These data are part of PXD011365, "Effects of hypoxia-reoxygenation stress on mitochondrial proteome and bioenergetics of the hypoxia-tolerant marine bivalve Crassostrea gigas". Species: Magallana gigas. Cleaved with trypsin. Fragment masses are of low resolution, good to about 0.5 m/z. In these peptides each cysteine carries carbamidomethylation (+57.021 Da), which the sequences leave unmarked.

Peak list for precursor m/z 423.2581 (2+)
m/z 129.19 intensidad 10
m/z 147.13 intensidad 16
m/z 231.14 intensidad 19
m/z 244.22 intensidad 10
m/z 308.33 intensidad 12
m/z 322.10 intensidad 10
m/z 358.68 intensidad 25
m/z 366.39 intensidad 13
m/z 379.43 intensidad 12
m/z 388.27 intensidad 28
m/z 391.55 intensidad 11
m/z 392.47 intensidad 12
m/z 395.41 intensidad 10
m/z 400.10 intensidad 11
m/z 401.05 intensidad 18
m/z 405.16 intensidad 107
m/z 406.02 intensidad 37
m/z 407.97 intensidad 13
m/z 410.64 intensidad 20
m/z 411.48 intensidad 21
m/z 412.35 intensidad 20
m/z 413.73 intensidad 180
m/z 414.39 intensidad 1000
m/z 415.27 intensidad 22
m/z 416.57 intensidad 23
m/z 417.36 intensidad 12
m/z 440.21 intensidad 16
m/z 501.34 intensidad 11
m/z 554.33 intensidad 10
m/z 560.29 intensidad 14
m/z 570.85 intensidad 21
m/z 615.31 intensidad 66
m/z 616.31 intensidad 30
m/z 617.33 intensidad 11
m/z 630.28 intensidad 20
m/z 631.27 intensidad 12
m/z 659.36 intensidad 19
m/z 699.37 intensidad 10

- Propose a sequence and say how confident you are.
    ETNILKK - firm

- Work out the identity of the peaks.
  358.68 is y6 2+; 388.27 is y3; 414.39 is p-H2O 2+; 615.31 is y5; 616.31 is y5 isotope